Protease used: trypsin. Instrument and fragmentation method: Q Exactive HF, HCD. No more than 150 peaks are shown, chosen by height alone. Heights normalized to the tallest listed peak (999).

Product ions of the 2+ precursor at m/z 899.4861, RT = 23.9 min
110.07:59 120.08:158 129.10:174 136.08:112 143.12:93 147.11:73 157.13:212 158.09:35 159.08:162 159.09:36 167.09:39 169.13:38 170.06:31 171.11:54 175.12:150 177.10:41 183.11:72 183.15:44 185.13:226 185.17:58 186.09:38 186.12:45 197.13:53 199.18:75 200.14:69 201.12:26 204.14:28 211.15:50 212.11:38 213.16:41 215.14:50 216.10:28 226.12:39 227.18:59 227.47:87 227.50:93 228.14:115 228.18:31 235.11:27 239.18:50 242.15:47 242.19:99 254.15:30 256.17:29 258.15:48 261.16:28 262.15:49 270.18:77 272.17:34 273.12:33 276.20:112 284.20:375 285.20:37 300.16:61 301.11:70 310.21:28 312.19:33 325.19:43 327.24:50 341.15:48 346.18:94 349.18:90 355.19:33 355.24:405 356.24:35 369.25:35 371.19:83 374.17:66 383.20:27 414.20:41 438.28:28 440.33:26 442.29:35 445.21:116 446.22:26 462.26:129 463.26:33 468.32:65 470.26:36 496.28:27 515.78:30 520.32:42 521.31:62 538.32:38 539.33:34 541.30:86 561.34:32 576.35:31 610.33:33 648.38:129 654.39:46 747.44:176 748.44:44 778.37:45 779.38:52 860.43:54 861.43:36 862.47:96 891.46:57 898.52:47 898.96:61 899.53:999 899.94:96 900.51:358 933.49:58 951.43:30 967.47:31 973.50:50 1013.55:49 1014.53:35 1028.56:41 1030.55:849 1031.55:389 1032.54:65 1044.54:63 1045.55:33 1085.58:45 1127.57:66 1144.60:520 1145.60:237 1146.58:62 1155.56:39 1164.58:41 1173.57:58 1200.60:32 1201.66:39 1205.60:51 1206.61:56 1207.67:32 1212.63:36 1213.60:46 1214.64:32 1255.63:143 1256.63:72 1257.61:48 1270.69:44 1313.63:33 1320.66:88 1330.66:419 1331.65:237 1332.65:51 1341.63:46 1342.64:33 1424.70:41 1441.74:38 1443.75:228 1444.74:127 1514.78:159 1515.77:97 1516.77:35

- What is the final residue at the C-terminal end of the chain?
  The residue is arginine (R).

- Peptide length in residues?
  A total of 17 residues.

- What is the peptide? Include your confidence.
  AIVAIE(+57.02)NPADVSVISSR (highly likely, 90%)

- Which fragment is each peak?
  1030.55 = y10 | 1144.60 = y11 | 1330.66 = y12 | 355.24 = b4 | 1031.55 = y10 isotope | 284.20 = b3 | 1331.65 = y12 isotope | 1145.60 = y11 isotope | 1443.75 = y13 | 185.13 = b2 | 157.13 = a2 | 747.44 = y7 | 1514.78 = y14 | 175.12 = y1 | 648.38 = y6 | 462.26 = y4 | 862.47 = y8 | 143.12 = int(VA-CO) | 349.18 = y3 | 371.19 = int(AIE(+57.02)) | 183.11 = int(IS-H2O) | 301.11 = int(E(+57.02)N) | 1127.57 = y11-NH3 | 468.32 = b5 | 300.16 = int(IE(+57.02)) | 933.49 = y9 | 185.17 = int(IV-CO) | 171.11 = int(VA) | 1332.65 = y12 2nd isotope | 327.24 = a4 | 262.15 = y2 | 654.39 = b6 | 748.44 = y7 isotope | 414.20 = int(IE(+57.02)N) | 213.16 = int(IV) | 212.11 = int(NP) | 285.20 = b3 isotope | 470.26 = int(VAIE(+57.02)) | 158.09 = y1-NH3 | 356.24 = b4 isotope | 273.12 = int(E(+57.02)N-CO) | 1313.63 = y12-NH3 | 561.34 = y5 | 515.78 = y10++ | 383.20 = int(PADV) | 201.12 = int(IS) | 440.33 = a5

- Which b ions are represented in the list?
  b2, b3, b4, b5 and b6.